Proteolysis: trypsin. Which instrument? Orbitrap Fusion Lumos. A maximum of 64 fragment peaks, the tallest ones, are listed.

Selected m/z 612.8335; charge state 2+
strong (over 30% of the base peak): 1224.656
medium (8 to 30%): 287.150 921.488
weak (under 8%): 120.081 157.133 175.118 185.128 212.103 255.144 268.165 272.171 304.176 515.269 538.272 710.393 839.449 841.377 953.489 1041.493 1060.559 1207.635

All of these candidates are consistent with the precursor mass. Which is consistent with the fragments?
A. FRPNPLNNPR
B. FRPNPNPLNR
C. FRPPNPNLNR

Option A: FRPNPLNNPR. Matched b and y ions: 8 for A, 5 for B and 3 for C.

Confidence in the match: very strong, 99%
Annotation:
1224.656,precursor
921.488,y8
287.150,b2-NH3
710.393,y6
304.176,b2
953.489,b8
255.144,y2-NH3
839.449,b7
272.171,y2
515.269,b4
1060.559,y9-NH3
175.118,y1
120.081,immonium F